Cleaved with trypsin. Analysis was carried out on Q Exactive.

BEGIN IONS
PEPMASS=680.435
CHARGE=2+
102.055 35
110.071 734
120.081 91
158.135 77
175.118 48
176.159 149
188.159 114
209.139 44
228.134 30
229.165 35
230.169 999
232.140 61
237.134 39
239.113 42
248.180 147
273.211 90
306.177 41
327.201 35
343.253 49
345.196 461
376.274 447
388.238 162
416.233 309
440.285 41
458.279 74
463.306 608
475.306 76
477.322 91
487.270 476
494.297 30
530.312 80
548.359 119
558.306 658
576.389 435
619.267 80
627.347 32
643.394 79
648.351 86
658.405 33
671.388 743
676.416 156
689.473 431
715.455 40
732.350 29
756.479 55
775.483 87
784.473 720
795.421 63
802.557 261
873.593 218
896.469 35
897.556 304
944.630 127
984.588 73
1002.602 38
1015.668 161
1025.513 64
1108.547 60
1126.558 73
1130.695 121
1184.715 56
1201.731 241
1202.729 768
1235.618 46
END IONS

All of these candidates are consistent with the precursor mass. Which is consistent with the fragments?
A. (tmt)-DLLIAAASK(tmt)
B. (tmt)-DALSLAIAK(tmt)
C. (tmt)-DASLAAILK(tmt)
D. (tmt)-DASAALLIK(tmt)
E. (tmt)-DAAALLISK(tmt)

(tmt)-DAAALLISK(tmt), candidate E. Matching b and y ions: 8 for A, 6 for B, 6 for C, 6 for D and 16 for E.

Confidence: 99%
Peak labels: 230.169 whole tag; 327.201 internal AAAL; 345.196 b1; 376.274 y1; 388.238 a2; 416.233 b2; 463.306 y2; 487.270 b3; 530.312 a4; 558.306 b4; 576.389 y3; 643.394 a5; 671.388 b5; 689.473 y4; 756.479 a6; 784.473 b6; 802.557 y5; 873.593 y6; 897.556 b7; 944.630 y7; 984.588 b8; 1015.668 y8